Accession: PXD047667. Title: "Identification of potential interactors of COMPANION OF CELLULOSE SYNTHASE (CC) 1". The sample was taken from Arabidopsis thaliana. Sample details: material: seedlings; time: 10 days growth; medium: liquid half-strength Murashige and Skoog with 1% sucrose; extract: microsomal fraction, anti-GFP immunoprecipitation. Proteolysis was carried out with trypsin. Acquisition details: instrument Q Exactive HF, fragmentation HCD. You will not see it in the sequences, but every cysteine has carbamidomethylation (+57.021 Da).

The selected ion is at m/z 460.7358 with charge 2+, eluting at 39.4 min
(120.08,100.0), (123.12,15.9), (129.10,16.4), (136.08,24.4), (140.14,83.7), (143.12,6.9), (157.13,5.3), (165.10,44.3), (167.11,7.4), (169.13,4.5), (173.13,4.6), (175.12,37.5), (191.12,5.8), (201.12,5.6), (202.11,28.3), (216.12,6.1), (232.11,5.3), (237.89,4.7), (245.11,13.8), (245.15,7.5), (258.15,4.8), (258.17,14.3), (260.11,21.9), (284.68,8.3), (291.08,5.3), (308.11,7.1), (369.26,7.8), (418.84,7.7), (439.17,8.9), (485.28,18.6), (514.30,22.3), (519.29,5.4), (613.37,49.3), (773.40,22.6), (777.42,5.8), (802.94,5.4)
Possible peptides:
* FCVLRPE (firm)
PTMs: only the fixed ones | Calculated mass: 919.4586 Da | Error: -1.7 ppm | Cleavages seen: 3 of 6 | Precursor neutral mass: 919.457 Da | Termini: one end was not made by the enzyme | Order not shown by the fragments: F1-C2, L4-R5, P6-E7
Ions assigned: imm F 120.08 | y5 613.37 | y4 514.30 | y2 245.11 | int. VLR 369.26 | b2 308.11